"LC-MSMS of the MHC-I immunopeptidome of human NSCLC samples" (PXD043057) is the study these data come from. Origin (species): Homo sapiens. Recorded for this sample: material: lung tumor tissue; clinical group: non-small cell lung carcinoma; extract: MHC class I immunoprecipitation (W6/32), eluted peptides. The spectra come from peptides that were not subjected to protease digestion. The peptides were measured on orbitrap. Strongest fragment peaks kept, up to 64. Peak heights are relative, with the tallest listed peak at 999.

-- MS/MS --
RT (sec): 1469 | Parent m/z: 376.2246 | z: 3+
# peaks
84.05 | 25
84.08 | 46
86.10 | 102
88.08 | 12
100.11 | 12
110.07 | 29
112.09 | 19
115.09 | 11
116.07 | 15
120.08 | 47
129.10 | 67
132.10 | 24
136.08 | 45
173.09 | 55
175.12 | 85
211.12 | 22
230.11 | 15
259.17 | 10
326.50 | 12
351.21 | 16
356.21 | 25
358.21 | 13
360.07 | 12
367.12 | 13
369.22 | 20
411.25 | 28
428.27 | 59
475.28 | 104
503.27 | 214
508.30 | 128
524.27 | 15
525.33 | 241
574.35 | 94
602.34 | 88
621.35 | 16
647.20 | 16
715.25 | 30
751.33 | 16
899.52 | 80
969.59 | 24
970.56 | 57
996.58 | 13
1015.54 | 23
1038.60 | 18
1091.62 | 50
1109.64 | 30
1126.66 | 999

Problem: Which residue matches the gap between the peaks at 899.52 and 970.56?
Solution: Spacing 71.04 -> alanine (A), residue mass 71.04.

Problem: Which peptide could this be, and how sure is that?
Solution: RAFQVPRRP (prob. 98%)

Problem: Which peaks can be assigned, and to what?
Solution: 84.05 -> immonium Q-NH3 | 112.09 -> immonium R-NH3 | 116.07 -> y1 | 120.08 -> immonium F | 211.12 -> b2-NH3 | 411.25 -> y3-NH3 | 428.27 -> y3 | 475.28 -> a4 | 503.27 -> b4 | 508.30 -> y4-NH3 | 525.33 -> y4 | 574.35 -> a5 | 602.34 -> b5 | 899.52 -> y7 | 970.56 -> y8 | 1126.66 -> precursor

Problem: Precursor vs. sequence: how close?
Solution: 0.0 ppm, based on a calculated m/z of 376.2246.